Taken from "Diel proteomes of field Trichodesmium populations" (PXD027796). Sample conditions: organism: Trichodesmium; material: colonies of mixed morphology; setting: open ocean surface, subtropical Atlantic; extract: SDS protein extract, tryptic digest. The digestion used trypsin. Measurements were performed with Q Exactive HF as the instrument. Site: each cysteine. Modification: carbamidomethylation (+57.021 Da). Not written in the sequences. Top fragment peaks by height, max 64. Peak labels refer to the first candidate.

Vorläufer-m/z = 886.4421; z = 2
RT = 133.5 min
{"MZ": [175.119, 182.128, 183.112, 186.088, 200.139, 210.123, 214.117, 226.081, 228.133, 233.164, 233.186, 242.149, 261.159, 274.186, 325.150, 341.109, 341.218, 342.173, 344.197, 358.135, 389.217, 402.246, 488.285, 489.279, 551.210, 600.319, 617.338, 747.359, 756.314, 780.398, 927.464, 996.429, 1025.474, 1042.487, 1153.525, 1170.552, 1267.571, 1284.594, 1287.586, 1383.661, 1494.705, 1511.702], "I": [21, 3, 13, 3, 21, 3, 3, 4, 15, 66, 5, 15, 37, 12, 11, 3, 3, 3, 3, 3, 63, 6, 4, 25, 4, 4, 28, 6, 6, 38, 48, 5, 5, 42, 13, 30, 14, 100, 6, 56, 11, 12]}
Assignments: 175.119 [y1]; 274.186 [y2]; 402.246 [y3]; 489.279 [y4]; 617.338 [y5]; 780.398 [y6]; 927.464 [y7]; 1042.487 [y8]; 1170.552 [y9]; 1284.594 [y10]; 1383.661 [y11]; 1511.702 [y12]; 261.159 [b2]; 389.217 [b3]; 488.285 [b4]; 1025.474 [y8-NH3]; 1153.525 [y9-NH3]; 1267.571 [y10-NH3]; 1494.705 [y12-NH3]; 747.359 [y12-H2O^2+]; 233.164 [a2]; 200.139 [internal-QV-CO]; 214.117 [internal-VN]; 228.133 [internal-QV]; 242.149 [internal-IQ]; 341.218 [internal-IQV]; 358.135 [internal-NQD]
Candidate: FIQVNQDFYQSQVR - near certain, 99%
Formula: C80H118N22O24
Calculated monoisotopic mass: 1770.8689 Da
Precursor error: +0.4 ppm
Bonds covered: 12 of 13
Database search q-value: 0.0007
Specificity: one end was not made by the enzyme